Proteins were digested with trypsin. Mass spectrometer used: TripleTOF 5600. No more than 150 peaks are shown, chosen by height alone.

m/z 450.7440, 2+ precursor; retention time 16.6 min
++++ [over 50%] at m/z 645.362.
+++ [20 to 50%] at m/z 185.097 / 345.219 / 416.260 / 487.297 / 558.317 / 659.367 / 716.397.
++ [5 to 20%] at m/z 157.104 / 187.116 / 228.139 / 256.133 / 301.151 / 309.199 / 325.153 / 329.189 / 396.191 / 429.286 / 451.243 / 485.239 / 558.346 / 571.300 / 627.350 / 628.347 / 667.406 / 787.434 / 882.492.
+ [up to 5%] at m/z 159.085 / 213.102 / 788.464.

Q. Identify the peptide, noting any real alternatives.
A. (ac)-AAASAAAPTK (prob. 0.99)

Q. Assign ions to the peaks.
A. 157.104 (a2+) | 185.097 (b2+) | 228.139 (a3+) | 256.133 (b3+) | 301.151 (internal AASA) | 325.153 (b4-H2O+) | 345.219 (y3+) | 396.191 (b5-H2O+) | 416.260 (y4+) | 485.239 (b6+) | 487.297 (y5+) | 558.317 (y6+) | 627.350 (y7-H2O+) | 628.347 (y7-H2O+ isotope) | 645.362 (y7+) | 716.397 (y8+) | 787.434 (y9+)

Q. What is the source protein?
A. Chloroplast envelope quinone oxidoreductase (CEQORH_1, A0A3L6GAB5, Zea mays), residues 2 to 11; the same sequence is also encoded elsewhere (other genes: 1).

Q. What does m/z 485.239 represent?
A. For m/z 485.239, the assignment is b6+: the first 6 residues (AAASAA), charge 1+.

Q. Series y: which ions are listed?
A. y3, y4, y5, y6, y7, y8 and y9.